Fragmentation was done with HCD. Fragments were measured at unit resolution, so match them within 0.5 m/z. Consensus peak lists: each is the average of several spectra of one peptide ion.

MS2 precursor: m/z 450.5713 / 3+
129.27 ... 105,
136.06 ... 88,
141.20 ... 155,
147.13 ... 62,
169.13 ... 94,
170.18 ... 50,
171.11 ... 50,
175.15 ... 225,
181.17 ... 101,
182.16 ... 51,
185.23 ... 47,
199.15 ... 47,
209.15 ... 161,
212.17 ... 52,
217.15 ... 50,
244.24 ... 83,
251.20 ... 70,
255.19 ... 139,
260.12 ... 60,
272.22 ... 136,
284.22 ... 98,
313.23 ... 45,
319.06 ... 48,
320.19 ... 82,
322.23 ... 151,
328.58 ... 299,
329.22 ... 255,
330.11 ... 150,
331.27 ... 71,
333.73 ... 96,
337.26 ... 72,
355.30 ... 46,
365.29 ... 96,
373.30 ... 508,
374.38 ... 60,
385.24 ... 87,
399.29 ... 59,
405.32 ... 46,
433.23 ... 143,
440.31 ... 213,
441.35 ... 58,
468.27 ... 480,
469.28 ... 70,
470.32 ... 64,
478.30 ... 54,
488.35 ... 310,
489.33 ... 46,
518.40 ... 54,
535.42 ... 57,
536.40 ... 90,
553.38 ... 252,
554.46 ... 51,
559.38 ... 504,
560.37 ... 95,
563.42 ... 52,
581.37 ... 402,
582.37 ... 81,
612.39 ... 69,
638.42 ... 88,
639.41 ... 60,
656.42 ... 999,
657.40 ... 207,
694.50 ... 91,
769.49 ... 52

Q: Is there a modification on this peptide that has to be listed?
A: The answer is no.

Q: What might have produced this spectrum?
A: MQAHLIPADTPR (confidence 99%)

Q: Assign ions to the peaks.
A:
mz,ion
175.15,y_1
272.22,y_2
373.30,y_3
488.35,y_4
559.38,y_5
656.42,y_6
769.49,y_7
385.24,y_7²⁺
260.12,b_2
468.27,b_4
581.37,b_5
694.50,b_6
255.19,y_2-NH3
355.30,y_3-H2O
638.42,y_6-H2O
313.23,b_3-H2O
563.42,b_5-H2O
440.31,a_4
553.38,a_5
374.38,y_3+i
469.28,b_4+i
560.37,y_5+i
582.37,b_5+i
657.40,y_6+i

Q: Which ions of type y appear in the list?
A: y1, y2, y3, y4, y5, y6 and y7.